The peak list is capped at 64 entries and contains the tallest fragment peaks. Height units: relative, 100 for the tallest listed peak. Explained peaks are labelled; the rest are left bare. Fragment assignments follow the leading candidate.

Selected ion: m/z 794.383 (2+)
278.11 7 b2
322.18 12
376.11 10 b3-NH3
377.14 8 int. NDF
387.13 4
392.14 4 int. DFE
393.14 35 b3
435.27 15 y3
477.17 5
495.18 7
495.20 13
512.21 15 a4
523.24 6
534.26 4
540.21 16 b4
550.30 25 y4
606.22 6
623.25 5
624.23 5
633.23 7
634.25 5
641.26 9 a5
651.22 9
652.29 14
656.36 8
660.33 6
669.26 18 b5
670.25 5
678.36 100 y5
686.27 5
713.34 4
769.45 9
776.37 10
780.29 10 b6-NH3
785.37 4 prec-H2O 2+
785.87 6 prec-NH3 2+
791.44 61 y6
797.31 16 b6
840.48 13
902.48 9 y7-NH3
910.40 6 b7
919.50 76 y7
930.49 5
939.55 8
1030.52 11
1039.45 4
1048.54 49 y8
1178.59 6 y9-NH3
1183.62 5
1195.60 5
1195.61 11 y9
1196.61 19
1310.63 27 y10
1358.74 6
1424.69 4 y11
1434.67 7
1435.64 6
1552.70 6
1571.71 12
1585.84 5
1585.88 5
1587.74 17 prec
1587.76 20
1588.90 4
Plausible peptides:
- YNDFEQIQDLFR | 0.99
Chemical formula: C72H102N18O23 | Backbone bonds with an ion: 9 of 11 | Measured neutral mass: 1586.751 Da | Order taken from the database: L10-R12

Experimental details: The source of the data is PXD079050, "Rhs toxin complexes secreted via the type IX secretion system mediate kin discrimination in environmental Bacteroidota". In terms of species, the sample is from Chryseobacterium nematophagum. Recorded for this sample: material: culture supernatant (secreted proteins); time: overnight culture; extract: TCA precipitation. The proteins underwent trypsin digestion. Acquisition instrument: timsTOF HT.